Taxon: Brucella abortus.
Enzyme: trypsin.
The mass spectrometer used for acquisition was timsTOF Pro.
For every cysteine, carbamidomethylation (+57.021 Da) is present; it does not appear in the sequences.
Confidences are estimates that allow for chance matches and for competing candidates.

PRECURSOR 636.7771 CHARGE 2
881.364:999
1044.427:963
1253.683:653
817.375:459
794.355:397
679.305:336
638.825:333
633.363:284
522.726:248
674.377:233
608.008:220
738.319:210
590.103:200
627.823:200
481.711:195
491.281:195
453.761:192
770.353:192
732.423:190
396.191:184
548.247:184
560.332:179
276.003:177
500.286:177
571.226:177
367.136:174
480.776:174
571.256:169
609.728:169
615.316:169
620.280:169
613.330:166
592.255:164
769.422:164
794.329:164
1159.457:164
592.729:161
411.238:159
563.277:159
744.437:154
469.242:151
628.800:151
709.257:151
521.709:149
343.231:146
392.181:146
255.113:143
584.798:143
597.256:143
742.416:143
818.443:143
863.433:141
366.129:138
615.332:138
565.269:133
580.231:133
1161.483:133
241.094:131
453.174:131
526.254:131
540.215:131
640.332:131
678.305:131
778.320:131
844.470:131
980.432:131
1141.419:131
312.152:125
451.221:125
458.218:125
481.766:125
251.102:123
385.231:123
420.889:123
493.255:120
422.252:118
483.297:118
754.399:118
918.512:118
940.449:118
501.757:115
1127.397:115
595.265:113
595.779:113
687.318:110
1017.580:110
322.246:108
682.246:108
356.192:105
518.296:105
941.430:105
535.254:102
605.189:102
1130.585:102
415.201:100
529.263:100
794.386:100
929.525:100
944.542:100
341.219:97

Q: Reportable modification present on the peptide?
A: Yes, it bears oxidation on M7.

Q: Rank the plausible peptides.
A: LDYSDDM[+15.9949]LER
Reliability: 99%

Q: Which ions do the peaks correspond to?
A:
ion	m/z
y5	679.305
y6	794.329
y7	881.364
y8	1044.427
y9	1159.457
y9++	580.231
b3	392.181
y8-CH4SO	980.432
y9-H2O++	571.226

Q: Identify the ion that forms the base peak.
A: The signal at m/z 881.364 corresponds to y7, namely the last 7 residues (SDDMLER), charge 1+.

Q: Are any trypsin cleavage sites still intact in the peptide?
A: No, none.